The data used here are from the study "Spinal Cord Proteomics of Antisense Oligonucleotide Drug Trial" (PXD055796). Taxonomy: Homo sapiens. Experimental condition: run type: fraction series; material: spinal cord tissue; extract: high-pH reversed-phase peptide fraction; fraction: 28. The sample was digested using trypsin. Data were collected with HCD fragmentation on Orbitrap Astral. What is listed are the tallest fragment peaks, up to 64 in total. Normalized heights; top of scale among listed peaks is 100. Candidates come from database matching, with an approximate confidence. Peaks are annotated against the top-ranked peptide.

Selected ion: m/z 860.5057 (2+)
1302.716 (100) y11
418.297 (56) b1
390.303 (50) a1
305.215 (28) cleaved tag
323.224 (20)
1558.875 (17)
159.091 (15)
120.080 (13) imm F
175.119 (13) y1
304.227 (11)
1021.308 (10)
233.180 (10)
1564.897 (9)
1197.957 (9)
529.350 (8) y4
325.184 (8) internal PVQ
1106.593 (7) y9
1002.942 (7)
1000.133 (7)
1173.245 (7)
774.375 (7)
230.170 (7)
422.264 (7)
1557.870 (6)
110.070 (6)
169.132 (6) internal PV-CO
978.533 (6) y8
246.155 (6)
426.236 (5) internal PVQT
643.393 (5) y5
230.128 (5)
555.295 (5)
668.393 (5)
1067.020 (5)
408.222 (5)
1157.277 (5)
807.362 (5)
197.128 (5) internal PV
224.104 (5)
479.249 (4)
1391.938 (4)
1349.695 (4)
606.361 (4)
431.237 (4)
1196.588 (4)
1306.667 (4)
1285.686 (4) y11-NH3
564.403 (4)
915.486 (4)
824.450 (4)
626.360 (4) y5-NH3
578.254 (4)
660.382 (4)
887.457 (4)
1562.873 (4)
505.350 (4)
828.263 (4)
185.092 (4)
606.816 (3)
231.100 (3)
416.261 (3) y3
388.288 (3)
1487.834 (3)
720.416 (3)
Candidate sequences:
1. (tmtpro)-IPVQTFSNLQIR (prob. 99%)
Mods: a TMTpro tag on the N-terminus; Molecular formula: C72[13C]7H131N19[15N]2O21; Theoretical neutral mass: 1719.0004 Da; Mass error: -2.1 ppm; Share of listed intensity explained: 53%; Species: Homo sapiens; Neutral mass: 1718.997 Da; Peptide ends: one end was not made by the enzyme; Order taken from the database: P2-V3, T5-S7, Q10-I11